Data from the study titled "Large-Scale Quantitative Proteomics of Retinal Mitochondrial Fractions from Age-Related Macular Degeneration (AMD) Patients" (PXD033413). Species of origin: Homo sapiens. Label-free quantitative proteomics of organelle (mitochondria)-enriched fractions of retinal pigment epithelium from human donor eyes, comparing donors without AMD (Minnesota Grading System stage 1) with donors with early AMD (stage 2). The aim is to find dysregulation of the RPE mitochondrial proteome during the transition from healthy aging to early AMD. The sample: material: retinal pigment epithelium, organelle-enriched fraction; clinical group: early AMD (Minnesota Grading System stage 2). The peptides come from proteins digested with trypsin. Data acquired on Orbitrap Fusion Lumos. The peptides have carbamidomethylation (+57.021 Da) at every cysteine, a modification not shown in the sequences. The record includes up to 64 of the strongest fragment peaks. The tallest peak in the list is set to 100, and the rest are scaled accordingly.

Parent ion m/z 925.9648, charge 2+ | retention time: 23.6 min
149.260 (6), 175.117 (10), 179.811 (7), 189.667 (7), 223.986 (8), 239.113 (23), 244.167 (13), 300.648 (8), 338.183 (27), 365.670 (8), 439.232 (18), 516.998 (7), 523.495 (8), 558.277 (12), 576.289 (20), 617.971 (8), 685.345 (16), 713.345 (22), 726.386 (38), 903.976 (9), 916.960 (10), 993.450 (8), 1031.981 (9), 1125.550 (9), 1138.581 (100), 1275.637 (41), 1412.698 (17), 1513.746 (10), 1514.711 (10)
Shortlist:
  THVTHHPLSDHEATLR: more likely than not, 65%
  THVTHHPISDHEATLR: less likely, 25%
I/L variants: identical fragment masses.
Peak annotations, assuming the first:
| m/z | ion |
|---|---|
| 175.117 | y1 |
| 726.386 | y6 |
| 1138.581 | y10 |
| 1275.637 | y11 |
| 1412.698 | y12 |
| 1513.746 | y13 |
| 239.113 | b2 |
| 338.183 | b3 |
| 439.232 | b4 |
| 576.289 | b5 |
| 713.345 | b6 |
| 1125.550 | b10 |
| 558.277 | b5-H2O |
| 916.960 | p-H2O²⁺ |